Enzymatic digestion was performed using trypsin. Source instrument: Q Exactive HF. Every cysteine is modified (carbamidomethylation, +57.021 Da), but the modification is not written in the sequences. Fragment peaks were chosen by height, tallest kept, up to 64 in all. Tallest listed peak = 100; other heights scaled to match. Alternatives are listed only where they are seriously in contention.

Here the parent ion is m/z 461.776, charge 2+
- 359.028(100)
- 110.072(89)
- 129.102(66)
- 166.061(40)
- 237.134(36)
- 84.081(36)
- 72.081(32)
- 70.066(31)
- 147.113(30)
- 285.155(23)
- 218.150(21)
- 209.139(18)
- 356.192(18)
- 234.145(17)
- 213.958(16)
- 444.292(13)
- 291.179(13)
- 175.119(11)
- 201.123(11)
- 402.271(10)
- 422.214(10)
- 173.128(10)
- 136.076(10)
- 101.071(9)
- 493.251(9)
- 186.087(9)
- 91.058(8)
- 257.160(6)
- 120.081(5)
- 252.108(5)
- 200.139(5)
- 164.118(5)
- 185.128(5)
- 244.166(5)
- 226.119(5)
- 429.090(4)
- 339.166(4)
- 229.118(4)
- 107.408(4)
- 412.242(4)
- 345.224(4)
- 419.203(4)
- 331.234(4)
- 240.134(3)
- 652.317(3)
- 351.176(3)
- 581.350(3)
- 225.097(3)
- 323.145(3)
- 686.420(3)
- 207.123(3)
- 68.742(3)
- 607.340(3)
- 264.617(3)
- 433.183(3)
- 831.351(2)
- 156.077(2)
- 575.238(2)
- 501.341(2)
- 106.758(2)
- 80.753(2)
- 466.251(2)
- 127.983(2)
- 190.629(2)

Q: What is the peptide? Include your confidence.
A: VHNAVALAK (confidence 0.99)

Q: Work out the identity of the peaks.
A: 72.081 imm. V | 84.081 imm. K-NH3 | 110.072 imm. H | 129.102 y1-H2O | 147.113 y1 | 200.139 y2-H2O | 201.123 y2-NH3 | 209.139 a2 | 218.150 y2 | 237.134 b2 | 285.155 int. NAV | 323.145 int. HNA | 331.234 y3 | 351.176 b3 | 356.192 int. NAVA | 402.271 y4 | 412.242 y8(2+) | 422.214 b4 | 501.341 y5 | 686.420 y7

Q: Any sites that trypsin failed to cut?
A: None were missed.

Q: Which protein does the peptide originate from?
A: Methionine--tRNA ligase, cytoplasmic (MES1, P00958), residues 150 to 158.

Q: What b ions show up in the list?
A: b2, b3 and b4.